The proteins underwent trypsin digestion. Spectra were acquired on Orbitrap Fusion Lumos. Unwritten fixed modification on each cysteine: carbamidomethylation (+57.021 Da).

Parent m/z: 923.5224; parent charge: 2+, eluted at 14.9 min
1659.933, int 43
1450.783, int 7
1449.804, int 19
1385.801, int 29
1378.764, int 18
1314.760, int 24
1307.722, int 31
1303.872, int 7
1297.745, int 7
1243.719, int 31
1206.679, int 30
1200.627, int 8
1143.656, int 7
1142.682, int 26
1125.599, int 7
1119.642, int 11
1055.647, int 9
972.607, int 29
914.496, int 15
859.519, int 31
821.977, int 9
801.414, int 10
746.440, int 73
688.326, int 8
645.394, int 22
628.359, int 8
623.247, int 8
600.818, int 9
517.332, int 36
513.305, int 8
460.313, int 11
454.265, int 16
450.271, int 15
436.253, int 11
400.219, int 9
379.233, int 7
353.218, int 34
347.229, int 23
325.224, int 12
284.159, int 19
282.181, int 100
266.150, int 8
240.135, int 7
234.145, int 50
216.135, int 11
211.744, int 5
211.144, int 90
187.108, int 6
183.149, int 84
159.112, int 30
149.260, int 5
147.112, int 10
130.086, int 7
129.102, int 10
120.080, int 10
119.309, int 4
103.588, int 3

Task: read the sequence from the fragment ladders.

For precursor m/z 923.5224 and charge 2+: neutral mass 1845.030 Da.

y series (read from the C-terminus; start 19.018, water plus a proton):
y1 147.112: +128.094 = K
y2 234.145: +87.033 = S
y3 347.229: +113.084 = L/I
y4 460.313: +113.084 = L/I
y5 517.332: +57.019 = G
y6 645.394: +128.062 = Q
y7 746.440: +101.046 = T
y8 859.519: +113.079 = L/I
y9 972.607: +113.088 = L/I
y10 1119.642: +147.035 = M(+15.99)
y11 1206.679: +87.037 = S
y12 1307.722: +101.043 = T
y13 1378.764: +71.042 = A
y14 1449.804: +71.040 = A
y16 1659.933: +210.129 = a gap that may be L/I + P (this step gives no order)
Remainder from the last y ion to MH+: 186.10 = a gap that may be S + V (this step gives no order)

b series read N-terminus first; origin at a proton (1.007):
b2 187.108: +186.101 = a gap that may be S + V (this step gives no order)
b3 284.159: +97.051 = P

Given the precursor mass, the b ion at 284.159 and the y ion at 1449.804 break bonds that are 113.08 apart: L/I

Result: [186.101]PLAATSM[+15.9949]LLTQGLLSK, incomplete where a mass is shown. L is written for L/I.

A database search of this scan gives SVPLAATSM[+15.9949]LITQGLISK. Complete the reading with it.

186.101 = SV (calculated 186.100)
The whole peptide comes to 1845.028 Da, against 1845.030 measured.

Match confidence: very high, 99%
Explained peaks: 129.102 y(1)-H2O+; 130.086 y(1)-NH3+; 147.112 y(1)+; 159.112 a(2)+; 183.149 PL-CO internal; 187.108 b(2)+; 211.144 PL internal; 216.135 y(2)-H2O+; 234.145 y(2)+; 266.150 b(3)-H2O+; 282.181 PLA internal; 284.159 b(3)+; 347.229 y(3)+; 353.218 PLAA internal; 379.233 b(4)-H2O+; 400.219 ITQG internal; 450.271 b(5)-H2O+; 454.265 PLAAT internal; 460.313 y(4)+; 517.332 y(5)+; 628.359 y(6)-NH3+; 645.394 y(6)+; 746.440 y(7)+; 859.519 y(8)+; 972.607 y(9)+; 1055.647 y(10)-CH4SO+; 1119.642 y(10)+; 1142.682 y(11)-CH4SO+; 1206.679 y(11)+; 1243.719 y(12)-CH4SO+; 1307.722 y(12)+; 1314.760 y(13)-CH4SO+; 1378.764 y(13)+; 1385.801 y(14)-CH4SO+; 1449.804 y(14)+; 1659.933 y(16)+